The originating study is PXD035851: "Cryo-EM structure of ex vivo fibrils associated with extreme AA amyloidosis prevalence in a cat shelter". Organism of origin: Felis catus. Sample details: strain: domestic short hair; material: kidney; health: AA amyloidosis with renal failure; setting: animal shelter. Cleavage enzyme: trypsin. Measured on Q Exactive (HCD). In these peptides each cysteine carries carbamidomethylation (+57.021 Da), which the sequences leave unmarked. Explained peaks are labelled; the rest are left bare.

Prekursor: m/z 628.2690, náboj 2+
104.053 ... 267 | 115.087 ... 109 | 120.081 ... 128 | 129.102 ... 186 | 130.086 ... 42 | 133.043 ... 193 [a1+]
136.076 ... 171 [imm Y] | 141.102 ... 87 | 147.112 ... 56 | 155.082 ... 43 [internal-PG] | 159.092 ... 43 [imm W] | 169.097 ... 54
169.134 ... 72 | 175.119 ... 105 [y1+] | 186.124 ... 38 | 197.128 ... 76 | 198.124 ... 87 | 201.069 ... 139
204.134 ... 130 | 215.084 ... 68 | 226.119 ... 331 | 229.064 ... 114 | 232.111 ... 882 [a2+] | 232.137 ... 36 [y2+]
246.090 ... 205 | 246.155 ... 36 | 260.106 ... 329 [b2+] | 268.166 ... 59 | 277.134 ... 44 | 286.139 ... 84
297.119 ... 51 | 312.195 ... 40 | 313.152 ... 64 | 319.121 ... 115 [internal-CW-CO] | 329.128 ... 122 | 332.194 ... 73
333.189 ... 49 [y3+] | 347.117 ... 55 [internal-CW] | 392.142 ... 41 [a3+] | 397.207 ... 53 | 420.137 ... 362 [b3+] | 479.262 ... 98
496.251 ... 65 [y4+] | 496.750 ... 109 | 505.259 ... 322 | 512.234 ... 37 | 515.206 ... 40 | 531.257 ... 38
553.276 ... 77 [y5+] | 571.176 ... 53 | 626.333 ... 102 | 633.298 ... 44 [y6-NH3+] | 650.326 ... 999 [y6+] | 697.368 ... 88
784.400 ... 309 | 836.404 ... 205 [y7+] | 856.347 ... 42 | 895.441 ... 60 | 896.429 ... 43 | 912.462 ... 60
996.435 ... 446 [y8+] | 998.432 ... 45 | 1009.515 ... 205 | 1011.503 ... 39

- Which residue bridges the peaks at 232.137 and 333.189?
  The interval measures 101.052 and matches threonine (T), residue mass 101.048.

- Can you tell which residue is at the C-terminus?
  R, arginine.

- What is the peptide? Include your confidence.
  CVCWPGYTGR
Conf.: 0.99

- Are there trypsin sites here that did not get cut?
  Zero missed sites.

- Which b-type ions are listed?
  b2 and b3.

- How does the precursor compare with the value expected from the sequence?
  theoretical_mz=628.2710; error=-3.1 ppm.